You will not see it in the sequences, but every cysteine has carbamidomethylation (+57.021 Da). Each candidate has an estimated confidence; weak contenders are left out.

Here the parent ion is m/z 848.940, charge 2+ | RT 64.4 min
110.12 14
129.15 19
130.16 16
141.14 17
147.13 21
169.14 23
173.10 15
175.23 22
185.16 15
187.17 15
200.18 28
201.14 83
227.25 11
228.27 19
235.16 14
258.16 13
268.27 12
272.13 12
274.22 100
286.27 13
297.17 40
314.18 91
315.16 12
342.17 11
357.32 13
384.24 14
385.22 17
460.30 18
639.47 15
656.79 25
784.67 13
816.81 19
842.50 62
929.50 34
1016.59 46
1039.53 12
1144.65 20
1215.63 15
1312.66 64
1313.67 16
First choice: AELAPAQSSPWVADVR (confidence 0.99)
Elemental formula: C75H117N21O24
Bond coverage: 11 of 15
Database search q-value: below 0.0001
Measured neutral mass: 1695.865 Da
Residues the ladder does not order: A1-E2, P10-V12, A13-D14
Interpreted peaks: a2 (173.10), y1 (175.23), b2 (201.14), y2 (274.22), a3 (286.27), b3 (314.18), a4 (357.32), b4 (385.22), y4 (460.30), y12²⁺ (656.79), y7 (842.50), y8 (929.50), y9 (1016.59), y10 (1144.65), y11 (1215.63), y12 (1312.66), y12 iso1 (1313.67)

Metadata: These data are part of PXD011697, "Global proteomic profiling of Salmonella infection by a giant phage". Origin (species): Salmonella phage SPN3US. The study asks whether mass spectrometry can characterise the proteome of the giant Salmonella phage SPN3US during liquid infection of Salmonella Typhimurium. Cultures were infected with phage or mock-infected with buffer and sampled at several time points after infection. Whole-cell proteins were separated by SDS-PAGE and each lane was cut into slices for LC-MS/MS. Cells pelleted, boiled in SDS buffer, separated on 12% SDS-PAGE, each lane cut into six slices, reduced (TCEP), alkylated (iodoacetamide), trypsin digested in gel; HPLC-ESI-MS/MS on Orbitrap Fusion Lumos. Sample conditions: material: cells; medium: M9CA medium with glucose. Digestion was done with trypsin. Instrument used: Orbitrap Fusion Lumos. Low-resolution MS/MS; allow 0.5 m/z on fragment masses.